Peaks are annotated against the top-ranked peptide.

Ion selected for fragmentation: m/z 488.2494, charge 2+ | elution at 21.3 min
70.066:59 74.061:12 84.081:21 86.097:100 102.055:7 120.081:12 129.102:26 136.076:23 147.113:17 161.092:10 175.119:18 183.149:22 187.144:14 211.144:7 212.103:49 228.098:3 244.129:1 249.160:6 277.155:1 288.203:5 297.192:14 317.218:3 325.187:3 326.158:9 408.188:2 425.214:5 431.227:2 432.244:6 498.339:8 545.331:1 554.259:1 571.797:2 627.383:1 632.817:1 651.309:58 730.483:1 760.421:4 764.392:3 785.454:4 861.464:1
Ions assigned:
175.12 → y(1)
425.21 → y(3)
554.26 → y(4)
651.31 → y(5)
326.16 → y(5)++
764.39 → y(6)
431.23 → y(7)++
212.10 → b(3)
325.19 → b(4)
408.19 → y(3)-NH3
297.19 → a(4)
183.15 → PL-CO internal
211.14 → PL internal
70.07 → P immonium
86.10 → L/I immonium
102.06 → E immonium
136.08 → Y immonium
Leading candidate: GGPLPESYR
Estimated confidence: 99%
Modifications: none
Molecular formula: C43H66N12O14
Calculated mass: 974.4821 Da
Error: +2.2 ppm
Explained intensity: 70%
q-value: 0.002
Neutral mass: 974.484 Da

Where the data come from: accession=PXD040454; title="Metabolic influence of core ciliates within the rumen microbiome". Derived from Capra hircus. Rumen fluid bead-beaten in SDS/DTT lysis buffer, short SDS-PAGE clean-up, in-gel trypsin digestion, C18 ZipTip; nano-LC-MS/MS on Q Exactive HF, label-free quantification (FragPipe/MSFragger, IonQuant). Sample conditions: material: rumen fluid. The peptides come from proteins digested with trypsin. The mass spectrometer used for acquisition was Q Exactive HF.